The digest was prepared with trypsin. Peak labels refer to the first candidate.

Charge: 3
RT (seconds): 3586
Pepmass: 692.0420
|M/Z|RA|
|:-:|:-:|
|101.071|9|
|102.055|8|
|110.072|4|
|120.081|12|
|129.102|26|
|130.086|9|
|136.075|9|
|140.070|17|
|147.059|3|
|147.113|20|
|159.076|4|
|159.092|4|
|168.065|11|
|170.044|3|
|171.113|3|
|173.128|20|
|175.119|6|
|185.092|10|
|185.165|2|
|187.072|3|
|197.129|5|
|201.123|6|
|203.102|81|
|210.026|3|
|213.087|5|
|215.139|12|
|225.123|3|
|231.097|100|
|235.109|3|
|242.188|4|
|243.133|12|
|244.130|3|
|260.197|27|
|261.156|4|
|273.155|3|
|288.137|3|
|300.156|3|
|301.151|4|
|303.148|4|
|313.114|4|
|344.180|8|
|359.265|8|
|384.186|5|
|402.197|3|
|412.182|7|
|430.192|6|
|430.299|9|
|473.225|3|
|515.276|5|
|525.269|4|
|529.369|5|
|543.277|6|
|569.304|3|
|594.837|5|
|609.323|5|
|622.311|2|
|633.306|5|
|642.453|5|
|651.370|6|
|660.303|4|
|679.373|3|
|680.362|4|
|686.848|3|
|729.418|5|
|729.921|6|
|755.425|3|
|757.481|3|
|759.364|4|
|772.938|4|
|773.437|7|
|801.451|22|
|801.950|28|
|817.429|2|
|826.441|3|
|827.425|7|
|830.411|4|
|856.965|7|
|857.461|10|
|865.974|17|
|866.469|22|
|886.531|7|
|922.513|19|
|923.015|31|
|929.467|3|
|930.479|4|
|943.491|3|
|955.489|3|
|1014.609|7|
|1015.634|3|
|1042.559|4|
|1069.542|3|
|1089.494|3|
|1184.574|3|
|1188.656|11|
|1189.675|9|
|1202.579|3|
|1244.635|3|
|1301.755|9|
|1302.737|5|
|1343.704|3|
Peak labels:
ion	m/z
y1	147.113
y2	260.197
y3	359.265
y4	430.299
y5	529.369
y6	642.453
y7	757.481
y8	886.531
y9	1014.609
y10	1188.656
y10^2+	594.837
y11	1301.755
y11^2+	651.370
y13^2+	729.418
y14^2+	772.938
y15^2+	801.451
y16^2+	865.974
y17^2+	922.513
b2	231.097
b3	344.180
b4	473.225
y1-H2O	129.102
y1-NH3	130.086
y2-H2O	242.188
y16-H2O^2+	856.965
y16-NH3^2+	857.461
b2-H2O	213.087
b18-H2O^2+	955.489
a2	203.102
internal EG-CO	159.076
internal VA	171.113
internal EG	187.072
internal EI-CO	215.139
internal EI-H2O	225.123
internal EI	243.133
internal SGV	244.130
internal LC[Propionamide]	288.137
internal IEG	300.156
internal GSGV	301.151
internal C[Propionamide]K	303.148
imm(E)	102.055
y13^2+ isotope	729.921
y14^2+ isotope	773.437
y15^2+ isotope	801.950
y16^2+ isotope	866.469
y17^2+ isotope	923.015
Best hit: TEIEGSGVLC[Propionamide]KEDIVAVLK
Confidence: high, 90%
Modified residues: propionamide on C10; Chemical formula: C90H156N22O31S; Theoretical neutral mass: 2073.1028 Da; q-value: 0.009; Measured neutral mass: 2073.104 Da; Residues the ladder does not order: T1-E2, G7-V8